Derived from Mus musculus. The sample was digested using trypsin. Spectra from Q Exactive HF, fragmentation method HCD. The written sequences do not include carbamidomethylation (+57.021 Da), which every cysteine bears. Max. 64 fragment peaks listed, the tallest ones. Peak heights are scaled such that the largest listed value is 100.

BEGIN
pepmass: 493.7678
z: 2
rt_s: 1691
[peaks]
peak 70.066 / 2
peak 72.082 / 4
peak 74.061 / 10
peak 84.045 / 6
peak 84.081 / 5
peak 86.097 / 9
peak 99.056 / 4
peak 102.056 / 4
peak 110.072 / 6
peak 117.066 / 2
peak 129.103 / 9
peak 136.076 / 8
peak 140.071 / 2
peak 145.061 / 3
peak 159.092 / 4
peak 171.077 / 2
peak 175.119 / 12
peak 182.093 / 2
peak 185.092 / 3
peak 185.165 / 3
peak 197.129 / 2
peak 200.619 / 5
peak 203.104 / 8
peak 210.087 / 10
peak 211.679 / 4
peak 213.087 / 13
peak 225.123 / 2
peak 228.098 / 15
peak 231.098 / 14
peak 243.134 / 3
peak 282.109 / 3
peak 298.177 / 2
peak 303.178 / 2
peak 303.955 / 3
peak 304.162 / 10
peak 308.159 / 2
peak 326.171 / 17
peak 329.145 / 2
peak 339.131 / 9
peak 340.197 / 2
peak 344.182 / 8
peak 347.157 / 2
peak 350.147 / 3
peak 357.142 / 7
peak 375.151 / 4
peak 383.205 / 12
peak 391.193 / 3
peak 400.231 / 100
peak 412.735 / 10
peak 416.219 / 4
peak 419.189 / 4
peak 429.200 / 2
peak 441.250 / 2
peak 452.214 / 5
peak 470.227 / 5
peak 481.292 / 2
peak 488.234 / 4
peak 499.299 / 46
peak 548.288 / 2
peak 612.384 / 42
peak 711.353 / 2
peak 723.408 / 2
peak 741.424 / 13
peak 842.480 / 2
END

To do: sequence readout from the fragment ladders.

Precursor record: m/z 493.7678 | charge 2+ | neutral mass 985.521 Da.

We read the y series from the C-terminus, starting from water plus a proton (19.018):
y1 175.119: +156.101 = R
y(n) 303.178: +128.059 = possibly Q, or A + G (order not shown)
y(n) 400.231: +97.053 = P
y(n) 499.299: +99.068 = V
y(n) 612.384: +113.085 = L/I
y(n) 741.424: +129.040 = E
y(n) 842.480: +101.056 = T
Subtract the last y ion from the whole peptide (MH+): 144.05 = possibly G + S (order not shown)

b ladder (N-terminus first), start = proton (1.007):
b2 145.061: +144.054 = possibly G + S (order not shown)
b4 375.151: +230.090 = possibly E + T, or M + V (order not shown)
b5 488.234: +113.083 = L/I

Putting the steps together: [gap 144.054]TELVP[gap 128.059]R. This is not a full sequence. Leu and Ile weigh the same, so both are written L.

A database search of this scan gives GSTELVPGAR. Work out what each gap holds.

Gap 144.054 -> GS (144.053)
Gap 128.059 -> GA (128.059)
Peptide mass: 985.519 Da (calculated).

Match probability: 99%
Matched peaks: 70.066 [imm. P], 72.082 [imm. V], 74.061 [imm. T], 84.045 [imm. E-H2O], 86.097 [imm. L/I], 102.056 [imm. E], 117.066 [a2], 145.061 [b2], 175.119 [y1], 197.129 [VP internal], 203.104 [TE-CO internal], 213.087 [TE-H2O internal], 225.123 [EL-H2O internal], 228.098 [b3-H2O], 231.098 [TE internal], 243.134 [EL internal], 303.178 [y3], 326.171 [TEL-H2O internal], 344.182 [TEL internal], 347.157 [a4], 357.142 [b4-H2O], 375.151 [b4], 383.205 [y4-NH3], 400.231 [y4], 412.735 [y8-H2O²⁺], 470.227 [b5-H2O], 488.234 [b5], 499.299 [y5], 612.384 [y6], 741.424 [y7], 842.480 [y8]